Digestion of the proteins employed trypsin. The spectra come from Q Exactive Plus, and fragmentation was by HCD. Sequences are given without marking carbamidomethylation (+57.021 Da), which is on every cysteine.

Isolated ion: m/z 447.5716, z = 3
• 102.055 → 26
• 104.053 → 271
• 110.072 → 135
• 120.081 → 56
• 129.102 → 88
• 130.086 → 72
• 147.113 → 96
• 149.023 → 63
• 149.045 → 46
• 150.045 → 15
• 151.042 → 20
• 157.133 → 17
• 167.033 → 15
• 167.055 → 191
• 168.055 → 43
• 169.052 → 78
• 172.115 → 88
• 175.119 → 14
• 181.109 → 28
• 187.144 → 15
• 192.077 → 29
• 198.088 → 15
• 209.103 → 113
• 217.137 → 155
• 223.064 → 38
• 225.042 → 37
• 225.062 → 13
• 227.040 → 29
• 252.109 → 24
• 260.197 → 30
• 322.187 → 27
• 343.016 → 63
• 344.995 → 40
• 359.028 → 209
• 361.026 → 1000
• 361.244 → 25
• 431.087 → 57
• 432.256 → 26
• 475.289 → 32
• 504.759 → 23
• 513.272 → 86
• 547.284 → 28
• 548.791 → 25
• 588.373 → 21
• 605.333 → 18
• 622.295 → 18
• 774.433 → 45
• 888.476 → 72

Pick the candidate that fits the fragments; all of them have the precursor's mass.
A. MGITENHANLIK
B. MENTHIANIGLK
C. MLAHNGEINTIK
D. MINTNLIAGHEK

Choose C, MLAHNGEINTIK. For the b and y ions, the match counts are 4 for A, 3 for B, 10 for C and 3 for D.

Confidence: confident
Assignments: 147.11 [y1], 260.20 [y2], 361.24 [y3], 475.29 [y4], 588.37 [y5], 774.43 [y7], 888.48 [y8], 513.27 [y9^2], 548.79 [y10^2], 605.33 [y11^2], 129.10 [y1-H2O], 130.09 [y1-NH3], 504.76 [y9-NH3^2], 217.14 [a2], 322.19 [internal LAH], 102.06 [Imm-E], 104.05 [Imm-M], 110.07 [Imm-H]